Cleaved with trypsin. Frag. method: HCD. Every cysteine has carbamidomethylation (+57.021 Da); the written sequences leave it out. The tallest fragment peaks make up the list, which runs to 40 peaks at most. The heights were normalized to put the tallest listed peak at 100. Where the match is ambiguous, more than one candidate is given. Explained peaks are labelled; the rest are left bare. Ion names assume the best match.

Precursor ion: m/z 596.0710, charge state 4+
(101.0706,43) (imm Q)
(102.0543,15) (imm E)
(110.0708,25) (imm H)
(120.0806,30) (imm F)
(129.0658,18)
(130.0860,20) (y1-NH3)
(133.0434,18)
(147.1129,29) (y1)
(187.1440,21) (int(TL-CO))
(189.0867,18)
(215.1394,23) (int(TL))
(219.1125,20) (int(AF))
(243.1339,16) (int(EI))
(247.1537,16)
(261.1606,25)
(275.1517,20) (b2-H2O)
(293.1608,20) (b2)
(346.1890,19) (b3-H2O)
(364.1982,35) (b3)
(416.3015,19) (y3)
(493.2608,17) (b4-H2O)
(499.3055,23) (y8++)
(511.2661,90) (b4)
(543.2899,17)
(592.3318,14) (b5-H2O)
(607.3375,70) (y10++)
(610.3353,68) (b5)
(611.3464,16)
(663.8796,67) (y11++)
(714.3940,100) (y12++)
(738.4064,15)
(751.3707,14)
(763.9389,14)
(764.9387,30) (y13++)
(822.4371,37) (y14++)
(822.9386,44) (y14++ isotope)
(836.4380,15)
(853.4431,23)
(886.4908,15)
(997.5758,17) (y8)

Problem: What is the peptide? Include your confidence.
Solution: [Acetyl]-IHAFVQDTTLSEPRQAEIRK (0.99)

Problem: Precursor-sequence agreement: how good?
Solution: Taking 596.0698 as the calculated m/z, the error equals +2.1 ppm.

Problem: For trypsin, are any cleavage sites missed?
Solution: Number missed: 2, directly after R14 and R19.

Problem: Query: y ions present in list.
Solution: y1, y3, y8, y10, y11, y12, y13 and y14.